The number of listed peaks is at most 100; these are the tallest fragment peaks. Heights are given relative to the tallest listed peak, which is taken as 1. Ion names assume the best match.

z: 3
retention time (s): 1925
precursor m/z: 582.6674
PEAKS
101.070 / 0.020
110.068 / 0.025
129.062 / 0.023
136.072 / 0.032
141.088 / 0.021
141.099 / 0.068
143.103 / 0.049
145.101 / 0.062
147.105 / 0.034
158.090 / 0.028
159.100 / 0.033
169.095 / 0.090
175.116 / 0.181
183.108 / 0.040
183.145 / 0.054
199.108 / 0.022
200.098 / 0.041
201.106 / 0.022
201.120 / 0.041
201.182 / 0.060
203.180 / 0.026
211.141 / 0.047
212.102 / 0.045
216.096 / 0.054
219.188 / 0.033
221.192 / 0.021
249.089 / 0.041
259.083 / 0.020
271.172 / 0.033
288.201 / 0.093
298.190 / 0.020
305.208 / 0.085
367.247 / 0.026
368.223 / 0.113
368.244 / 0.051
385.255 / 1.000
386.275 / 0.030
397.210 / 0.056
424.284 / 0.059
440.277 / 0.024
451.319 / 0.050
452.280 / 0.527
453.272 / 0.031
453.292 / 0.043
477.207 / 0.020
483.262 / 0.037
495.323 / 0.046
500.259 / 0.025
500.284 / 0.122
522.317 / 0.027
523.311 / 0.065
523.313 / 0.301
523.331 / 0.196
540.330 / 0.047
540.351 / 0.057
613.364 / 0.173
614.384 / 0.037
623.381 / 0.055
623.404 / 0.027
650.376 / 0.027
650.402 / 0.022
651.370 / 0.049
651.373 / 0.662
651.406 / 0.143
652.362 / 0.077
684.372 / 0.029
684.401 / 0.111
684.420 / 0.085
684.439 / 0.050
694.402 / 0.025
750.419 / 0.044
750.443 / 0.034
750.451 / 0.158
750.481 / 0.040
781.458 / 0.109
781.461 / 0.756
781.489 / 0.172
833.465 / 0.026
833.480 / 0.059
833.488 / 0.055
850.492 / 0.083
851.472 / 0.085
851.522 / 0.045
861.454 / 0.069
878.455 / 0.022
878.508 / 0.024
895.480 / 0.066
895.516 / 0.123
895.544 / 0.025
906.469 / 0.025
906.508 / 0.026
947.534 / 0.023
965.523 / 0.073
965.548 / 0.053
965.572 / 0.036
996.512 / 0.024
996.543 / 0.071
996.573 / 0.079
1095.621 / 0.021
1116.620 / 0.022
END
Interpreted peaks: y1 at 175.116 | y2 at 288.201 | y3 at 385.255 | y4 at 500.284 | y5 at 613.364 | y6 at 684.401 | y7 at 781.458 | y9 at 996.543 | y10 at 1095.621 | b1 at 452.280 | b2 at 523.313 | b3 at 651.373 | b4 at 750.443 | b6 at 965.548 | y1-NH3 at 158.090 | y2-NH3 at 271.172 | y3-H2O at 367.247 | y3-NH3 at 368.223 | y4-NH3 at 483.262 | b5-H2O at 833.480 | b6-H2O at 947.534 | a1 at 424.284 | a2 at 495.323 | a3 at 623.381 | internal-PA at 169.095 | internal-PL at 211.141 | internal-NP at 212.102 | internal-TN at 216.096 | internal-PAID at 397.210 | immonium Q at 101.070
Interpretation: [+304.2054]-FAQVTNPAIDPLR [confident, 99%]
PTMs: an iTRAQ 8-plex tag on the N-terminus; Elemental formula: C72[13C]7H128N21[15N]O22; Mass error: +1.4 ppm; Bonds covered: 11 of 12; Precursor neutral mass: 1744.980 Da

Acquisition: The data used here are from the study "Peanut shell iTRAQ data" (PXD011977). organism=Arachis hypogaea. Recorded for this sample: run type: fraction series; material: shell; extract: high-pH reversed-phase peptide fraction; itraq channels: mixed treatment conditions. Proteins were digested with trypsin. Instrument = TripleTOF 5600.